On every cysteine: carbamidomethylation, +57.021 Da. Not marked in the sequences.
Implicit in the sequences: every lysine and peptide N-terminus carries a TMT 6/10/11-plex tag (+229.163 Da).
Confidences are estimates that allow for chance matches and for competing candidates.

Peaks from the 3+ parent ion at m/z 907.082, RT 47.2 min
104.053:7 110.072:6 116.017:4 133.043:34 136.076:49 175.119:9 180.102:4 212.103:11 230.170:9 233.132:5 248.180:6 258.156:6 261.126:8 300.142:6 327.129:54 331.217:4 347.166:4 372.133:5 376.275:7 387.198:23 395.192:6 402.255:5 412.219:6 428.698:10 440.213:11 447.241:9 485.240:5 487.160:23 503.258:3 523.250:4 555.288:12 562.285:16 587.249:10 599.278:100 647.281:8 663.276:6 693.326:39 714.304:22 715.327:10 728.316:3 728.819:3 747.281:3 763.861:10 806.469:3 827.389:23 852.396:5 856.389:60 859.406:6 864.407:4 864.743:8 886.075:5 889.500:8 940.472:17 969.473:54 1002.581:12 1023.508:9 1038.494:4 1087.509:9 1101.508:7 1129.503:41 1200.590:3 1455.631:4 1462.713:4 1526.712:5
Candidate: TACMYICPNDLM(ox)ILDPDEM(ox)R
P(correct): 0.90
Molecular formula: C110[13C]4H184N27[15N]O38S5; Theoretical neutral mass: 2718.2034 Da; Backbone bonds with an ion: 10 of 19; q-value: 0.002; From protein: Adenylyl-sulfate reductase subunit beta (aprB, A0A6P1ZM66); Protein's organism: Oceanidesulfovibrio marinus; Residues the ladder does not order: P8-D10, L11-D15, P16-M19
Fragment ions: M immonium at 104.053 | C(cam) immonium at 133.043 | Y immonium at 136.076 | y1 at 175.119 | whole tag at 230.170 | y2-CH4SO at 258.156 | int(PND) at 327.129 | b1 at 331.217 | int(CPN) at 372.133 | y3-CH4SO at 387.198 | b2 at 402.255 | int(PNDL) at 440.213 | int(CPND) at 487.160 | b3 at 562.285 | int(PNDLM(ox)) at 587.249 | y5-CH4SO at 599.278 | y5 at 663.276 | b4 at 693.326 | y6-CH4SO at 714.304 | y7-CH4SO at 827.389 | b5 at 856.389 | y8-CH4SO at 940.472 | b6 at 969.473 | y9-CH4SO at 1087.509 | a7 at 1101.508 | b7 at 1129.503 | y10-CH4SO at 1200.590 | b10 at 1455.631 | y13-CH4SO at 1526.712

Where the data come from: The sample material stems from Oceanidesulfovibrio marinus. Conditions of this sample: run type: fraction series; strain: CS1; material: cells. Proteins were proteolysed with trypsin. Instrument = Q Exactive Plus; fragmentation = HCD.